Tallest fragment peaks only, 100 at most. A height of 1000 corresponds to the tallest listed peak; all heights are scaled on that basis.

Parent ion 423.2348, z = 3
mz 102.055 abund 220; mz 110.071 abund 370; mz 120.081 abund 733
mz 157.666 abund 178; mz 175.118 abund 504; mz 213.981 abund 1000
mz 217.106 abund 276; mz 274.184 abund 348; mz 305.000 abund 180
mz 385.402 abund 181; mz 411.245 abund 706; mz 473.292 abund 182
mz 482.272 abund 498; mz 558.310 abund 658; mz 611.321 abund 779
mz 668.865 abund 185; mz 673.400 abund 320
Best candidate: RPIDEVFHVR (0.99)
Modified residues: none
Molecular formula: C57H90N18O15
Precursor error: -0.6 ppm
Share of listed intensity explained: 66%
Species: Mycobacterium tuberculosis
Measured neutral mass: 1266.683 Da
Order taken from the database: R1-D4
Matched peaks: 102.055 Imm-E; 110.071 Imm-H; 120.081 Imm-F; 175.118 y1; 274.184 y2; 411.245 y3; 482.272 b4; 558.310 y4; 611.321 b5

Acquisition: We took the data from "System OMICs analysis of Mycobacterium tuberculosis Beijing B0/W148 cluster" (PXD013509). Organism of origin: Mycobacterium tuberculosis. Sample details: material: cells; medium: Middlebrook 7H9 with OADC; extract: whole-cell lysate, in-gel trypsin digest. Proteins were subjected to digestion with trypsin. Acquired on Q Exactive.